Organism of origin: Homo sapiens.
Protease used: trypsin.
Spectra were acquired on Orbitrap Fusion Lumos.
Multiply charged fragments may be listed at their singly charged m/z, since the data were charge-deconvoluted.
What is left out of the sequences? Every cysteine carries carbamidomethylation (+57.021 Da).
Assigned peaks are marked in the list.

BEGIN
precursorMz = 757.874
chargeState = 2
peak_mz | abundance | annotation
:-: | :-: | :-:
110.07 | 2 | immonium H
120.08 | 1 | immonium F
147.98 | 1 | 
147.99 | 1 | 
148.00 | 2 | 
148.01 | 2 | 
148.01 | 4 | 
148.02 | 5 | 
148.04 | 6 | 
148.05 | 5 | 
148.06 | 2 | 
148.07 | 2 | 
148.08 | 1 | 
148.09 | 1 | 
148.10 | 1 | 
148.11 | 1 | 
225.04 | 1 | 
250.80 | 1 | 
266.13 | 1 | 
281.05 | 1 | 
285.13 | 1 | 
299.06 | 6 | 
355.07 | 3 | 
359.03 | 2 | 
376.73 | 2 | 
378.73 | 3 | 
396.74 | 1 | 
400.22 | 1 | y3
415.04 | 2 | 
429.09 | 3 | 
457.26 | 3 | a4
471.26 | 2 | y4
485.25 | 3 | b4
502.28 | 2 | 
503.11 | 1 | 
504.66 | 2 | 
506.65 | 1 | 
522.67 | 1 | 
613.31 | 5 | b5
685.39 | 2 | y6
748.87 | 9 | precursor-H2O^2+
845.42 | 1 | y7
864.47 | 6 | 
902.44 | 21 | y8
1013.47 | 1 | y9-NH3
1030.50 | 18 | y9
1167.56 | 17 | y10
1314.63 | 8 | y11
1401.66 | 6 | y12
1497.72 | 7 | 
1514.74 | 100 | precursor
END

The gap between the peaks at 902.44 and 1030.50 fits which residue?
A gap of 128.06 fits glutamine (Q), residue mass 128.06.

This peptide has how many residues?
Its length is 13 residues.

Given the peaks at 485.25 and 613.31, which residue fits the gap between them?
The gap comes to 128.06. The residue that fits is glutamine (Q), residue mass 128.06.

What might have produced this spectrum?
LSFHQGCTIASQR(+10.01) (0.99)